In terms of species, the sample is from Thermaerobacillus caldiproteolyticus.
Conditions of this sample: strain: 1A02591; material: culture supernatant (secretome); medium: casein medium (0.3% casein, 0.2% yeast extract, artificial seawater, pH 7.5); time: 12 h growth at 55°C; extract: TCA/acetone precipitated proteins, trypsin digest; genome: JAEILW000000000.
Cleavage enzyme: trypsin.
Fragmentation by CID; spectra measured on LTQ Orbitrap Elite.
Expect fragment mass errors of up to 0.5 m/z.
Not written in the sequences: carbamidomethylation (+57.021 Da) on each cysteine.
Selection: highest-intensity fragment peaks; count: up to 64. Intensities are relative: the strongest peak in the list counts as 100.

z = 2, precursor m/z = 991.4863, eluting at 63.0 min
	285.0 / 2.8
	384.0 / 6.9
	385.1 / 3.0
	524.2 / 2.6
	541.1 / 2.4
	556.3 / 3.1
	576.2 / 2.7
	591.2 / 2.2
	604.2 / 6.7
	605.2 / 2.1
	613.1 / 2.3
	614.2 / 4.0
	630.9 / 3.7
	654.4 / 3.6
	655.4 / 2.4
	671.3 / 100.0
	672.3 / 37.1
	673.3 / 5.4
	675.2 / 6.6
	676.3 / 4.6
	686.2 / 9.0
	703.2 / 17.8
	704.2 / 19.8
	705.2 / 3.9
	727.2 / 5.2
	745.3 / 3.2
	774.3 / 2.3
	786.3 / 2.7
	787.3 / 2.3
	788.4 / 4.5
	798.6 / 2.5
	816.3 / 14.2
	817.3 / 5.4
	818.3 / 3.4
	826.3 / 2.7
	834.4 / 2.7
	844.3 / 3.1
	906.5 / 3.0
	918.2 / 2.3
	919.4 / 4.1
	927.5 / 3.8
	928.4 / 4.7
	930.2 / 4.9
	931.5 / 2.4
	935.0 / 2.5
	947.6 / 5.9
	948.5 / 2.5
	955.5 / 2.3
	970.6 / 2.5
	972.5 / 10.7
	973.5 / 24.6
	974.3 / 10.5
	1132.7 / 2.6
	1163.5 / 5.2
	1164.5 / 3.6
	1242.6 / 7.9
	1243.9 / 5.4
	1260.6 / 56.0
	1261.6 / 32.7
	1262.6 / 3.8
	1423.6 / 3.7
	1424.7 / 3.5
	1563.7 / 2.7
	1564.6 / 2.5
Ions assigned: 671.3: y6 | 919.4: y8 +TF | 1163.5: y10 +PF | 1260.6: y11 +P | 630.9: y11++ | 1423.6: y12 +Y | 906.5: y16++ | 935.0: y17++ +G | 654.4: y6-NH3 | 1242.6: y11-H2O | 703.2: y12-H2O++ | 541.1: b6-H2O | 704.2: b7-H2O | 672.3: y6 M+1 | 705.2: b7-H2O M+1 | 1261.6: y11 M+1 | 1424.7: y12 M+1
ID: IGTEGTYPPFTFHDKSGK
Probability correct: 99%
Mods: none
Mass error: -0.0 ppm
Bond coverage: 7 of 17
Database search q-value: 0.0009
Protein match: Cystine transport system substrate-binding protein (HNR31_001543, A0A7V9Z645)
Position in protein: 51-68
Neutral mass: 1980.958 Da
Residues whose order the peaks leave open: T3-T6, P9-F10, T11-F12, H13-K18